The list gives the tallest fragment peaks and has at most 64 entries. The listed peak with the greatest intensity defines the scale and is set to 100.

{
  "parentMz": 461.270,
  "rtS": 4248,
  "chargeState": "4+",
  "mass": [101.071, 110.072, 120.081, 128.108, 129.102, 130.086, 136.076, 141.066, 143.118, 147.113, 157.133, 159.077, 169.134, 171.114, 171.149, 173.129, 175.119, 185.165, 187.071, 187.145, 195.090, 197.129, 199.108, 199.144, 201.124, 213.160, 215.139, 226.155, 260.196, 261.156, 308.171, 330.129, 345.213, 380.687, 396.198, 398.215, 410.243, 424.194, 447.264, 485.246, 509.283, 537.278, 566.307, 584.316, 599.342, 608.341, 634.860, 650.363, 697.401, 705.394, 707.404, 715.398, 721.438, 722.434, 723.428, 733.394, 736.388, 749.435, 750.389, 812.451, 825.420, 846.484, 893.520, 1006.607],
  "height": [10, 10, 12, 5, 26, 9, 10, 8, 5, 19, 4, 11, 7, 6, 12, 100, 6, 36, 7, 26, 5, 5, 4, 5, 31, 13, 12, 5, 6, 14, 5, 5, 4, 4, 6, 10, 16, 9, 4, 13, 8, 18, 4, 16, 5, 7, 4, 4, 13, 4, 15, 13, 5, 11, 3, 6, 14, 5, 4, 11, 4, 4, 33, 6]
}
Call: TVVITQGHLPVIVSHGGK (99%)
Intensity explained: 65%; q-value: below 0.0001; Precursor neutral mass: 1841.051 Da
Peaks accounted for: 147.113: y1 +K; 261.156: y3 +GG; 398.215: y4 +H; 485.246: y5 +S; 584.316: y6 +V; 697.401: y7 +I; 893.520: y9 +PV; 447.264: y9²⁺; 1006.607: y10 +L; 715.398: y14²⁺; 201.124: b2 +TV; 129.102: y1-H2O; 130.086: y1-NH3; 566.307: y6-H2O; 173.129: a2; 169.134: internal-PV-CO; 171.149: internal-VV-CO; 185.165: internal-VI-CO; 187.145: internal-IT-CO; 195.090: internal-GH; 197.129: internal-PV; 199.144: internal-VV; 213.160: internal-VI; 215.139: internal-IT; 308.171: internal-GHL; 424.194: internal-TQGH; 101.071: Q immonium; 110.072: H immonium

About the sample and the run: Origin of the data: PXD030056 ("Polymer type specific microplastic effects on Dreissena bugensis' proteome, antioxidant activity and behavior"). The sample was obtained from Dreissena rostriformis bugensis. Sample details: material: digestive gland. Protein digestion was performed with trypsin. The peptides were measured on Q Exactive HF-X.